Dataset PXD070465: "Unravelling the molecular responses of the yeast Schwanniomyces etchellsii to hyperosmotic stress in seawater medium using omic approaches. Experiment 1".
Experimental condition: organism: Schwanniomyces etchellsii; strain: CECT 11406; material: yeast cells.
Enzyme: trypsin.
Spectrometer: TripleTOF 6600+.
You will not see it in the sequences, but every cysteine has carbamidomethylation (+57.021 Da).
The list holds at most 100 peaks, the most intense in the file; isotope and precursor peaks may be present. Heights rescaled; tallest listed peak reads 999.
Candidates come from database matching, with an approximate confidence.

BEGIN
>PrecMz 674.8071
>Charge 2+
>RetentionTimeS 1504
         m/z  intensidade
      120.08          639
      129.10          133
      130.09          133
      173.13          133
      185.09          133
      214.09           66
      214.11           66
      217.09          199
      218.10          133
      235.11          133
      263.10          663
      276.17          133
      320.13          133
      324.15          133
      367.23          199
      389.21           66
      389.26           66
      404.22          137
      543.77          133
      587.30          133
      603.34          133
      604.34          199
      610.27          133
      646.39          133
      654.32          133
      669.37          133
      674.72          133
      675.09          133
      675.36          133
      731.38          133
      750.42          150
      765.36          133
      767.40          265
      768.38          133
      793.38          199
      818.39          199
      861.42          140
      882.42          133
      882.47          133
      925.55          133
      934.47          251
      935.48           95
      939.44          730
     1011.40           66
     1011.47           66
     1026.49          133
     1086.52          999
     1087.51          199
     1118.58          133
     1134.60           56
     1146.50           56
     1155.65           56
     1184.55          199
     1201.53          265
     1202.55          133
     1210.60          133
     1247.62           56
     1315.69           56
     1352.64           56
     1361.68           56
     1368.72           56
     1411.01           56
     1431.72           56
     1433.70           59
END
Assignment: FDFGDYSLQEK [confident]
Molecular formula: C62H85N13O21; Mass error: +1.0 ppm; Intensity explained: 47%; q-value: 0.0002; Neutral mass: 1347.600 Da
Interpreted peaks: 120.08 Imm-F, 129.10 y1-H2O, 130.09 y1-NH3, 235.11 a2, 263.10 b2, 320.13 internal DFG, 404.22 y3, 543.77 y9²⁺, 587.30 y5-NH3, 604.34 y5, 767.40 y6, 882.42 y7, 939.44 y8, 1086.52 y9, 1087.51 y9+i, 1201.53 y10